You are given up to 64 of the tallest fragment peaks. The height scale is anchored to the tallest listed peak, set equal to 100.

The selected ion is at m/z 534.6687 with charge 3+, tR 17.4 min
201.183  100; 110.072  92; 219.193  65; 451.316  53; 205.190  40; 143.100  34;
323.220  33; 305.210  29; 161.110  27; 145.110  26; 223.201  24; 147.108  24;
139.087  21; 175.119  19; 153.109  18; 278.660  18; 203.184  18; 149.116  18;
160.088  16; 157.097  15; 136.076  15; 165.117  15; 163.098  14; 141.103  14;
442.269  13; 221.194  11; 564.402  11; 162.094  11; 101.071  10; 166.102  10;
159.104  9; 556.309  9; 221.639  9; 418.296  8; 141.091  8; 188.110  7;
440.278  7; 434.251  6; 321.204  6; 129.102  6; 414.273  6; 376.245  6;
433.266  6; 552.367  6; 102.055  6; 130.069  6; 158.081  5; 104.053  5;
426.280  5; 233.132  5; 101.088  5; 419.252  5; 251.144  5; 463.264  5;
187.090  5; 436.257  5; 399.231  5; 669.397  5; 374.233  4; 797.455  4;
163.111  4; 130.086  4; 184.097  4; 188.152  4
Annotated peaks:
451.316 y1
564.402 y2
442.269 b1
221.639 b1++
556.309 b2
278.660 b2++
669.397 b3
797.455 b4
399.231 b4++
463.264 b5++
414.273 a1
101.071 immonium Q
110.072 immonium H
305.210 cleaved tag
Proposed peptide: [+304.2054]-HNIQQLLK[+304.2054] (prob. 0.75); alternatively [+304.2054]-HNIQQILK[+304.2054] (prob. 0.25)
Leucine and isoleucine cannot be told apart here.

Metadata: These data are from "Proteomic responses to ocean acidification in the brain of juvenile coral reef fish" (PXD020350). This sample is of Acanthochromis polyacanthus origin. Conditions of this sample: material: whole brain; time: juvenile, 5 weeks old; extract: protein, tryptic peptides, SCX fractionated; mixed channels: control and elevated CO2 (short-term, long-term, inter-generational) for sensitive and tolerant parental phenotypes. Digestion of the proteins employed trypsin. Note that the instrument was Q Exactive HF.